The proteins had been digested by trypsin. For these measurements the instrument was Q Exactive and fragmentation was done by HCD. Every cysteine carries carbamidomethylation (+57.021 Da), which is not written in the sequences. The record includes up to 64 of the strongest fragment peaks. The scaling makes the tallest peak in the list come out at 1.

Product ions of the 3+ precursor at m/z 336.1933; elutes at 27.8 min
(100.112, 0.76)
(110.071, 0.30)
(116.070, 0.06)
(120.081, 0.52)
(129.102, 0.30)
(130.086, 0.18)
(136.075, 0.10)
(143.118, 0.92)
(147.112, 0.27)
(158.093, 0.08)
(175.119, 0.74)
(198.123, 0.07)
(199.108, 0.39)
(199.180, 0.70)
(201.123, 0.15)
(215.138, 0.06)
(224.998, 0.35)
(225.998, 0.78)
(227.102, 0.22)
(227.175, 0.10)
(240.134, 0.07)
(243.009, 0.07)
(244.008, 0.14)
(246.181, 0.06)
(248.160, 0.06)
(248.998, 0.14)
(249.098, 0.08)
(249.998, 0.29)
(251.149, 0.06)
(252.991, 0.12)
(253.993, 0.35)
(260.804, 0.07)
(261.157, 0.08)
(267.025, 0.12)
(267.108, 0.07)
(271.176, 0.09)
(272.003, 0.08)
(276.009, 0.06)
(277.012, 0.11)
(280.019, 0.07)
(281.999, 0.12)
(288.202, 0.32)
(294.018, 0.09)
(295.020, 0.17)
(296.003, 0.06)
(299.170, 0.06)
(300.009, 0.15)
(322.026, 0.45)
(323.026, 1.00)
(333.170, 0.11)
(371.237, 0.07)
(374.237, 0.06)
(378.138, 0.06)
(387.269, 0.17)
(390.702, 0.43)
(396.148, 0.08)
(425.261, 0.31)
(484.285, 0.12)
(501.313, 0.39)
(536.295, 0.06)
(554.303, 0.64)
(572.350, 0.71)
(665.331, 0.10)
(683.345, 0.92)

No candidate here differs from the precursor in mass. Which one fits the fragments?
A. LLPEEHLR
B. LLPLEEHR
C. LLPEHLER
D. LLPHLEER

Option: A; peptide: LLPEEHLR. The b and y ion matches total 7 for A, 4 for B, 5 for C and 4 for D.

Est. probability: 0.99
Fragment assignments: imm. H 110.071, y1-NH3 158.093, y1 175.119, a2 199.180, b2 227.175, y6(3+) 260.804, y2-NH3 271.176, y2 288.202, y5-H2O(2+) 333.170, int(EEH-H2O) 378.138, y6(2+) 390.702, int(EEH) 396.148, y3 425.261, y4-H2O 536.295, y4 554.303, y5-H2O 665.331, y5 683.345